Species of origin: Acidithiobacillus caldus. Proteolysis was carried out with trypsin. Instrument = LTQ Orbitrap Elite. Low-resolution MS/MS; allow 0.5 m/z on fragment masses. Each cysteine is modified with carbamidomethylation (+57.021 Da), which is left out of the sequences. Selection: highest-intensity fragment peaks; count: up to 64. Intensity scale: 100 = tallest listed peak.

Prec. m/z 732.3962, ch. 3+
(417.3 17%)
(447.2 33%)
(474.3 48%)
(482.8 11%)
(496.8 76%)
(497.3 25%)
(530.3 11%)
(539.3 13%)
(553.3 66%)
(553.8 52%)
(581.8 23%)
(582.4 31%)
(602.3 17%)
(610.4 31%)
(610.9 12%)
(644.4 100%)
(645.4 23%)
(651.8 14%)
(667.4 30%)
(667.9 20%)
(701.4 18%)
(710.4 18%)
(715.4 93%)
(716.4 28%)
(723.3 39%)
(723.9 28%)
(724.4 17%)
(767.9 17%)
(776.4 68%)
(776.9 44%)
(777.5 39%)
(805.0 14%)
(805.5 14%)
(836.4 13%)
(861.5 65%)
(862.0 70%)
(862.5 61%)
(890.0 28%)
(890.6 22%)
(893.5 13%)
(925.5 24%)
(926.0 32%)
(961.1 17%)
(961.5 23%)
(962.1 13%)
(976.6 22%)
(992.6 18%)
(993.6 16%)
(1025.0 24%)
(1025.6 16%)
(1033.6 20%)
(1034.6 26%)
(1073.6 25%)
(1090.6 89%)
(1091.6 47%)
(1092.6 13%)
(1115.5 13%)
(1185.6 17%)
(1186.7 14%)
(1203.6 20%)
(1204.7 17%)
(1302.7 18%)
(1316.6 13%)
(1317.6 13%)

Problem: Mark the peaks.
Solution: y_4 (417.3), y_5 (474.3), y_7 (644.4), y_8 (715.4), y_9 (862.5), y_10 (976.6), y_11 (1033.6), y_12 (1090.6), y_13 (1203.6), y_13^2 (602.3), y_14 (1302.7), y_14^2 (651.8), y_15^2 (701.4), b_8 (893.5), b_8^2 (447.2), b_9 (992.6), b_9^2 (496.8), b_10^2 (553.3), b_11^2 (581.8), b_12^2 (610.4), b_13^2 (667.4), b_16^2 (805.0), b_17^2 (861.5), b_18^2 (890.0), b_19^2 (925.5), b_20^2 (961.5), b_21^2 (1025.0), y_12-NH3 (1073.6), a_5 (530.3), b_15^2 or b_7-H2O (776.4), y_7 isotope (645.4), y_8 isotope (716.4), y_12 isotope (1091.6), y_13 isotope (1204.7)

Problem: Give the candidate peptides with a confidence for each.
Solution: MSNKPHVVVLGGNFAGLGAAQK
Confidence: secure

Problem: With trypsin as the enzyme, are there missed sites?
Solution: No.